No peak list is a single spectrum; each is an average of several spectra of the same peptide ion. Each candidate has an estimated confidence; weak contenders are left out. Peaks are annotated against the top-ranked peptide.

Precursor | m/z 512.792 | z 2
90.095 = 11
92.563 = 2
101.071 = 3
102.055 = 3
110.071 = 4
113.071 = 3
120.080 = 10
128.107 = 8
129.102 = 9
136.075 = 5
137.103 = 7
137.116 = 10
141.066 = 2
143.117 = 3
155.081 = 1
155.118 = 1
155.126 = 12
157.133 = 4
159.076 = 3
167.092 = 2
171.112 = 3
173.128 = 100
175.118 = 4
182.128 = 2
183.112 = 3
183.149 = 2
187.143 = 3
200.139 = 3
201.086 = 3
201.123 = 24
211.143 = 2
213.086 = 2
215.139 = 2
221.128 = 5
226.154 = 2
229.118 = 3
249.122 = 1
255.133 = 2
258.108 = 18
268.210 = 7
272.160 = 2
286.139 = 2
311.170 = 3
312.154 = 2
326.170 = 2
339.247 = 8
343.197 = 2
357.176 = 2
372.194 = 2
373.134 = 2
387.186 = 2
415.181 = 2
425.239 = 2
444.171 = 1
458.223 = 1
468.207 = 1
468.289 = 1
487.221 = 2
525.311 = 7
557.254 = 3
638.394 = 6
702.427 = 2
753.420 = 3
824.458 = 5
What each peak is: y1 (155.126), y2 (268.210), y3 (339.247), y4 (468.289), y5 (525.311), y6 (638.394), y7 (753.420), y8 (824.458), b2 (201.123), b3 (272.160), b4 (387.186), y1-H2O (137.116), b2-H2O (183.112), a2 (173.128), internal IG-CO (143.117), internal IG (171.112), internal EA (201.086), internal DI (229.118), internal GEA (258.108), internal DIG (286.139), internal ADIG (357.176), internal DIGE (415.181), imm(E) (102.055)
Leading candidate: SLADIGEALK[+8.0142]
Chance of being right: 0.99
Lower-ranked matches: none
Mods: a heavy SILAC label on K10
Monoisotopic mass: 1023.5692 Da
Intensity explained: 64%
Backbone bonds with an ion: 8 of 9
Order taken from the database: S1-L2

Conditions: The sample was sourced from Escherichia coli. Method used for fragmentation: HCD.